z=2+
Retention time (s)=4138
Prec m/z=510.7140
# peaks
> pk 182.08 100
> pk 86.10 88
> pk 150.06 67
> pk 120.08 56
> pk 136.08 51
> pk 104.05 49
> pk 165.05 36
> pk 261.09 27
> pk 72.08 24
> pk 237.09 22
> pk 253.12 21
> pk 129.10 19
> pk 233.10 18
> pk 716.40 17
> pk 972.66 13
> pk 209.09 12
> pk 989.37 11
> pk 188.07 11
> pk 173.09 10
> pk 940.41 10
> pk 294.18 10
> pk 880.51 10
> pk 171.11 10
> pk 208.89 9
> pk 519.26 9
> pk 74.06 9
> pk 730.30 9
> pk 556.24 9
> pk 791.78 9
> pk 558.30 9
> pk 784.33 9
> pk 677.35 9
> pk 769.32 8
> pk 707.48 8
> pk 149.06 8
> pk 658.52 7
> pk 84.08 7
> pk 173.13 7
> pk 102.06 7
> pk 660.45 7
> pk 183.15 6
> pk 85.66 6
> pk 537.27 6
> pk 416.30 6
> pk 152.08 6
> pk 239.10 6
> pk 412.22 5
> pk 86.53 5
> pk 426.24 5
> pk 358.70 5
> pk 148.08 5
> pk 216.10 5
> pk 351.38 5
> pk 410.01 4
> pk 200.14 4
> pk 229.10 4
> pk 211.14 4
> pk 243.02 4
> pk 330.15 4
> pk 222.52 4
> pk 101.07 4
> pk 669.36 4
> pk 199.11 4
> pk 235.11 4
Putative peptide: TPEPMPMSM (confident, 99%)
Modifications: none; Intensity explained: 19%; Cleavages seen: 4 of 8; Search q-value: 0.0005; Order taken from the database: T1-P2, E3-M5, P6-M7
Peak annotations: a(1) 74.06, imm. E 102.06, imm. M 104.05, y(1) 150.06, a(2) 171.11, b(2) 199.11, y(2) 237.09, b(5) 556.24

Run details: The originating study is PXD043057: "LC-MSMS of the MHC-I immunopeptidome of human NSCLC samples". Species of origin: Homo sapiens. Sample conditions: material: lung tumor tissue; clinical group: non-small cell lung carcinoma; extract: MHC class I immunoprecipitation (W6/32), eluted peptides. Was there a digestion step? No, the peptides were measured without protease treatment. The measurements were made on orbitrap.